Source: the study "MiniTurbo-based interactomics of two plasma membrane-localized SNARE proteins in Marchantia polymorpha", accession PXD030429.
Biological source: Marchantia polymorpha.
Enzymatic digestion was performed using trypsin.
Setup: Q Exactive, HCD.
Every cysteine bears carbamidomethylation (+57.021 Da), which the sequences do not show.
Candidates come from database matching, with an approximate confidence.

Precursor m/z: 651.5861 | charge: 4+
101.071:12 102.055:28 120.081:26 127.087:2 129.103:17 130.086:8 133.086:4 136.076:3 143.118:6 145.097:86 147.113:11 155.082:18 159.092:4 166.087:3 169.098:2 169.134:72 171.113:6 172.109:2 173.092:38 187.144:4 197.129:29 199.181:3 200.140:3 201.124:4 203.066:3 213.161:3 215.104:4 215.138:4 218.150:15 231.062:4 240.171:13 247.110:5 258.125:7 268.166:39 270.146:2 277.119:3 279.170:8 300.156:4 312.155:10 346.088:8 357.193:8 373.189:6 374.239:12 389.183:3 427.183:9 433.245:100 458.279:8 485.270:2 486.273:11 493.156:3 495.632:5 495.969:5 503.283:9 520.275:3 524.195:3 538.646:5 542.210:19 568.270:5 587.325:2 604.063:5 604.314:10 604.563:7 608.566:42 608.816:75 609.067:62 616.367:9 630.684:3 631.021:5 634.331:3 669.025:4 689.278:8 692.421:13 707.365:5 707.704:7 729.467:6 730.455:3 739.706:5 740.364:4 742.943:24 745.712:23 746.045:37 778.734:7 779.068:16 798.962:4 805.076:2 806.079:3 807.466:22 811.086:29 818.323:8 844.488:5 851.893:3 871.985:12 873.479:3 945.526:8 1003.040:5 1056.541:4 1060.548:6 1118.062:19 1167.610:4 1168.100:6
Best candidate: TAPVDDDFEETGVRKVDILEGVAK, very high, 99%
Modified residues: none
Formula: C113H183N29O41
Mass error: +1.0 ppm
Bonds covered: 15 of 23
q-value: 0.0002
Neutral mass: 2602.315 Da
Residues whose order the peaks leave open: T1-A2, G12-I18, G21-V22
Peaks accounted for: 147.113 is y1, 218.150 is y2, 374.239 is y4, 503.283 is y5, 616.367 is y6, 692.421 is y13++, 742.943 is y14++, 495.632 is y14+++, 807.466 is y15++, 538.646 is y15+++, 871.985 is y16++, 945.526 is y17++, 630.684 is y17+++, 1003.040 is y18++, 669.025 is y18+++, 1060.548 is y19++, 707.365 is y19+++, 1118.062 is y20++, 745.712 is y20+++, 778.734 is y21+++, 811.086 is y22+++, 608.566 is y22++++, 173.092 is b2, 270.146 is b3, 129.103 is y1-H2O, 130.086 is y1-NH3, 200.140 is y2-H2O, 201.124 is y2-NH3, 485.270 is y5-H2O, 155.082 is b2-H2O, 145.097 is a2, 268.166 is internal-APV, 300.156 is internal-LEG, 312.155 is internal-PVD, 346.088 is internal-DDD, 427.183 is internal-PVDD, 493.156 is internal-DDDF, 542.210 is internal-PVDDD, 689.278 is internal-PVDDDF, 102.055 is imm E, 120.081 is imm F, 495.969 is y14+++ isotope, 608.816 is y22++++ isotope, 609.067 is y22++++ 2nd isotope, 631.021 is y17+++ isotope, 707.704 is y19+++ isotope, 746.045 is y20+++ isotope, 779.068 is y21+++ isotope